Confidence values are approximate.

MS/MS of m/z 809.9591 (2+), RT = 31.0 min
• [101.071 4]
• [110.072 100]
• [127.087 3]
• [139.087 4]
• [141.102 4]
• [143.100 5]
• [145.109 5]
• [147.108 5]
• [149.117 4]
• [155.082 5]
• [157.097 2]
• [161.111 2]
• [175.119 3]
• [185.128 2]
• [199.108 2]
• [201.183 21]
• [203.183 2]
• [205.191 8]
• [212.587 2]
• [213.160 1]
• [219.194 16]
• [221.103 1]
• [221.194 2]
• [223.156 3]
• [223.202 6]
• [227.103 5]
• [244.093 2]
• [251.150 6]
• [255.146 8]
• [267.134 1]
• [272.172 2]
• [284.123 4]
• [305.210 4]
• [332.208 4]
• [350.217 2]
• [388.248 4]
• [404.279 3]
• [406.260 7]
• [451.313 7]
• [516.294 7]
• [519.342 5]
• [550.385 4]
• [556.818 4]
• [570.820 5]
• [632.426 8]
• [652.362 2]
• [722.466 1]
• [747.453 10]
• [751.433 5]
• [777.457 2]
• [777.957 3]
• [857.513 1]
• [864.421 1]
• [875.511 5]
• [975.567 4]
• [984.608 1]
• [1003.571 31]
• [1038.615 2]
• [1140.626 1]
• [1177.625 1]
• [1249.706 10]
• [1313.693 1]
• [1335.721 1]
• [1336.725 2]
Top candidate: (+304.21)-TLLDQQHLVFT
Certainty: 99%
Other contenders: -
Monoisotopic mass: 1617.9033 Da | Precursor error: +0.2 ppm | Neutral mass: 1617.904 Da | Stretches of unproven order: L8-V9, F10-T11
What each peak is: 101.071 is imm(Q), 110.072 is imm(H), 213.160 is int. LV, 223.156 is int. HL-28, 244.093 is int. DQ, 251.150 is int. HL, 267.134 is y2, 305.210 is intact tag, 350.217 is int. HLV, 406.260 is b1, 519.342 is b2, 570.820 is b7^2, 632.426 is b3, 747.453 is b4, 875.511 is b5, 1003.571 is b6, 1140.626 is b7

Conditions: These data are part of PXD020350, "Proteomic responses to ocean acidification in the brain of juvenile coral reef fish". organism=Acanthochromis polyacanthus. Digestion was done with trypsin. Measurements were performed with Q Exactive HF as the instrument.